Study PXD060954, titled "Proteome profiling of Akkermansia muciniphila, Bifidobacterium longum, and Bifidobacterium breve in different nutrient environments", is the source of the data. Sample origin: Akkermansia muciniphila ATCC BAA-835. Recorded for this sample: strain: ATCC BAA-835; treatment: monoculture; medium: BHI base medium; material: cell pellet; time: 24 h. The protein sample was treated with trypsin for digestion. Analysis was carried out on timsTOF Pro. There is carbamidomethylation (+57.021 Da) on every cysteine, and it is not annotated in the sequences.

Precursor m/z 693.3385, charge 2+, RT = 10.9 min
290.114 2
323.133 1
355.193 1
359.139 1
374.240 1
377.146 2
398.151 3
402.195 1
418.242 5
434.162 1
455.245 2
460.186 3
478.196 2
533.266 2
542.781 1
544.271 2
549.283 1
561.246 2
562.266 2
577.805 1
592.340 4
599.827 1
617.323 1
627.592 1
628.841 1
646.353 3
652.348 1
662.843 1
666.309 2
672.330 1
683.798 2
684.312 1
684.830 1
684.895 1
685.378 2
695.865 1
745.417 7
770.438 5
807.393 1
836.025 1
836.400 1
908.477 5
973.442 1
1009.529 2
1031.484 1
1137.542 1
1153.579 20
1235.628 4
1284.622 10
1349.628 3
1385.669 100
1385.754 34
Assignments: 290.114 -> b3, 359.139 -> b4-H2O, 377.146 -> b4, 418.242 -> y3, 460.186 -> b5-H2O, 478.196 -> b5, 533.266 -> y4, 646.353 -> y5, 684.830 -> parent-NH3++, 745.417 -> y6, 908.477 -> y7, 1009.529 -> y8, 1153.579 -> y10, 1284.622 -> y11, 1385.669 -> parent
Candidate peptides:
1. TMGSTYVIDRDK (99%)
Calculated mass: 1384.6657 Da | Precursor mass error: -2.3 ppm | Matched intensity: 64% | Bonds covered: 9 of 11 | Protein's organism: Akkermansia muciniphila